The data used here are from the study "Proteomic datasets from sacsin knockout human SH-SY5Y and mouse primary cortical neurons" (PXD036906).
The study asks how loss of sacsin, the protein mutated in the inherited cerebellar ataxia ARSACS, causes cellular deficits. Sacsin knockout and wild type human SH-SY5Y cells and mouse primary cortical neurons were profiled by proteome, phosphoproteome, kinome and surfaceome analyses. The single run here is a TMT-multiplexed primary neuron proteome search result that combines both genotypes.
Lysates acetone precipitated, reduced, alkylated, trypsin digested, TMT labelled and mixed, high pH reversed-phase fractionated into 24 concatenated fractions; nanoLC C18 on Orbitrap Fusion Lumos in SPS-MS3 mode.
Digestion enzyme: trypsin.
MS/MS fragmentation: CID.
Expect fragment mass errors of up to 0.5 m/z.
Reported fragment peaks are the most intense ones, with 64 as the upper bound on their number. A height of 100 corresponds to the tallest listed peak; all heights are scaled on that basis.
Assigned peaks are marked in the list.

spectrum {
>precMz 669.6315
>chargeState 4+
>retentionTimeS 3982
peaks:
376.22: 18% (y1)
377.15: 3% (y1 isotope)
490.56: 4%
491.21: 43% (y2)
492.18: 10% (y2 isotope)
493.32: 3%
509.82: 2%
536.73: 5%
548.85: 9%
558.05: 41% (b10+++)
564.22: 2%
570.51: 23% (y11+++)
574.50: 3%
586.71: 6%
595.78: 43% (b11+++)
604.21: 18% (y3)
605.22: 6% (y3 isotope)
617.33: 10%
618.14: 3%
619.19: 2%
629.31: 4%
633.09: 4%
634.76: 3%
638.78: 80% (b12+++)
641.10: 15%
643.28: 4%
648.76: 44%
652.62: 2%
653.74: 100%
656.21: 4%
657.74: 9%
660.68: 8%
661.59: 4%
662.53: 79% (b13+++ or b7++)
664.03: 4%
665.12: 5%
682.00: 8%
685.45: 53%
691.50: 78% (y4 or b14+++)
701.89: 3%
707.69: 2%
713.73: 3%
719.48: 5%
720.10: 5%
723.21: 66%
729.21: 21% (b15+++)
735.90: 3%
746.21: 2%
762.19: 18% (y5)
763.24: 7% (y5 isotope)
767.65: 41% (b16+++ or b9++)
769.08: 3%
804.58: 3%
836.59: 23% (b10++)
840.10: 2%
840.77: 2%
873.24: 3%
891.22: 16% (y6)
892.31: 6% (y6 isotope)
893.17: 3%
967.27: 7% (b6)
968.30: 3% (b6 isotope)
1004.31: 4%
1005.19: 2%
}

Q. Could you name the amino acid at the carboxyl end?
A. K, that is, lysine.

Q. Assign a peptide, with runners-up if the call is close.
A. [+229.1629]-QFLM[+15.9949]SDK[+229.1629]PLHLEASLDK[+229.1629]
Est. probability: 0.99

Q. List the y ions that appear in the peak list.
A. y1, y2, y3, y5, y6 and y11.